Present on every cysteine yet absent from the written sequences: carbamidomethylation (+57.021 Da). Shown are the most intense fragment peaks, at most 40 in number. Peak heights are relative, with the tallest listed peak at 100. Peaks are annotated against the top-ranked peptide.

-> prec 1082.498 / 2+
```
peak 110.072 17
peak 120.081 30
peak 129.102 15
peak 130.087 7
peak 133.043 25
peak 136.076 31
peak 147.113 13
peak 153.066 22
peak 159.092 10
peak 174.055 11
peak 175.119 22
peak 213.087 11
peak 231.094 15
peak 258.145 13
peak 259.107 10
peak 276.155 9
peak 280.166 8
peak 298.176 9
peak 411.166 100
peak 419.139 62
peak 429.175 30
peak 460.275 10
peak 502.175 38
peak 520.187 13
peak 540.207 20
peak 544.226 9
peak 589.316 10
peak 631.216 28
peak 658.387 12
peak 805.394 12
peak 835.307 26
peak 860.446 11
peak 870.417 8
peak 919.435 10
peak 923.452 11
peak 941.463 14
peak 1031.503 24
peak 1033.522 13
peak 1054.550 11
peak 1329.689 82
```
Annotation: 147.113 = y1, 276.155 = y2, 460.275 = y4, 589.316 = y5, 805.394 = y7, 919.435 = y8, 1329.689 = y12, 259.107 = b2, 419.139 = b3, 520.187 = b4, 835.307 = b6, 129.102 = y1-H2O, 130.087 = y1-NH3, 258.145 = y2-H2O, 502.175 = b4-H2O, 631.216 = b5-H2O, 280.166 = PSL-H2O internal, 298.176 = PSL internal, 120.081 = F immonium, 133.043 = C(cam) immonium, 159.092 = W immonium
Leading candidate: [Gln->pyro-Glu]-QFCTEWPSLLNSEEAIEK
ID confidence: 99%
Elemental formula: C96H142N22O33S
Intensity explained: 53%
Bond coverage: 10 of 17

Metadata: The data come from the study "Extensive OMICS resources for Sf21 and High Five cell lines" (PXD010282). Species listed for the study: Spodoptera frugiperda and Trichoplusia ni. Experimental condition: strain: Sf21; material: cells; extract: tryptic peptides, high pH reversed-phase prefractionated; method: MaxQuant Andromeda peak list, HCD FTMS. The protease used was trypsin. These are deconvoluted peaks, so an ion of higher charge, the precursor included, can appear at its 1+ m/z.